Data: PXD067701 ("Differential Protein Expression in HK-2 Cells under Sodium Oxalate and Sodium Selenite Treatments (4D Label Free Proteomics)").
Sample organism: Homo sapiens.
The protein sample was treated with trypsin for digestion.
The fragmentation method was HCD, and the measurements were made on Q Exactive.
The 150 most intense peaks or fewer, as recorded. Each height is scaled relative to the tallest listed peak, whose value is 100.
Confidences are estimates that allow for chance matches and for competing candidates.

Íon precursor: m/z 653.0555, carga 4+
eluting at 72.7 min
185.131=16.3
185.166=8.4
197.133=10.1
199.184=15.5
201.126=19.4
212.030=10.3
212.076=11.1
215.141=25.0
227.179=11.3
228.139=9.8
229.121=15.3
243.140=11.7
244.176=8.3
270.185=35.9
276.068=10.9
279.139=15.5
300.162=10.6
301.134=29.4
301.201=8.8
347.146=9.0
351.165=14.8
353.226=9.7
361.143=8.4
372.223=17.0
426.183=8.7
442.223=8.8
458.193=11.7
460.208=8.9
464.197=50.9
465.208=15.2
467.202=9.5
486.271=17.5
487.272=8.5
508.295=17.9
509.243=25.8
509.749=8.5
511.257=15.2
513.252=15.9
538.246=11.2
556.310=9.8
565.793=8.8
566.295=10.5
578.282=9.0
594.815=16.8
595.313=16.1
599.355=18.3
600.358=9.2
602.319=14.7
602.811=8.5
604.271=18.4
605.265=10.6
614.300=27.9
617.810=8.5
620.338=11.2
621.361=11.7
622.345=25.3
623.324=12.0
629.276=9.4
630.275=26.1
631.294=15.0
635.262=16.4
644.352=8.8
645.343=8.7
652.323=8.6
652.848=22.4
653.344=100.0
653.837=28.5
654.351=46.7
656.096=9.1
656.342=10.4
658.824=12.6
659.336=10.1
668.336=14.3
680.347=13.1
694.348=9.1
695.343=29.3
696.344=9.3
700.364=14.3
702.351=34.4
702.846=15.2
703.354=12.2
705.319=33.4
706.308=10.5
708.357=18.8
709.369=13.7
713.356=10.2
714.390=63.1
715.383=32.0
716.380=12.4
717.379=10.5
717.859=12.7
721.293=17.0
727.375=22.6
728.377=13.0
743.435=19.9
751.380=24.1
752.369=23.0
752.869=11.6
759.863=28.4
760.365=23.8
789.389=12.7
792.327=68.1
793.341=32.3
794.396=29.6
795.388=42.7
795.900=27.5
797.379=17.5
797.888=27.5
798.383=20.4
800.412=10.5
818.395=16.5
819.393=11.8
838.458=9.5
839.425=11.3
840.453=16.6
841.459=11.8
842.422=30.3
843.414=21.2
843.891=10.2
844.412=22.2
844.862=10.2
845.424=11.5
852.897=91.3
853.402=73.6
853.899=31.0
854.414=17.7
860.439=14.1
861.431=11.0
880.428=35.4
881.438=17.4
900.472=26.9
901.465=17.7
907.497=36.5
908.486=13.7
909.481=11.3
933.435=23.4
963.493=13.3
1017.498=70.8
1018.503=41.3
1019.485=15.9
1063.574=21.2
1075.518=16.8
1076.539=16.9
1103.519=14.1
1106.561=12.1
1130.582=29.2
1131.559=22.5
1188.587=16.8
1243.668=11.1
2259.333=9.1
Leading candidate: YHYPC(cam)AIDADC(cam)LLHEENFSVR
How sure: 99%
Alternative assignments: n/a
Formula: C114H165N31O36S2
Calculated monoisotopic mass: 2608.1475 Da
Precursor mass error: +17.4 ppm
Share of listed intensity explained: 29%
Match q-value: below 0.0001
Taxon: Homo sapiens
Interpreted peaks: 852.90 (y14(2+)) | 853.40 (y14(2+) iso1) | 1017.50 (y8) | 792.33 (b6) | 464.20 (b3) | 795.39 (y13(2+)) | 1018.50 (y8 iso1) | 880.43 (y7) | 702.35 (y11(2+)) | 853.90 (y14(2+) iso2) | 301.13 (b2) | 1130.58 (y9) | 759.86 (y12(2+)) | 509.24 (y8(2+)) | 622.35 (y5) | 751.38 (y6) | 760.37 (y12(2+) iso1) | 508.30 (y4) | 881.44 (y7 iso1) | 721.29 (b5) | 1243.67 (y10) | 300.16 (internal AID) | 566.30 (y9(2+) iso1) | 843.89 (y14-18(2+)) | 565.79 (y9(2+)) | 509.75 (y8(2+) iso1) | 361.14 (b5(2+))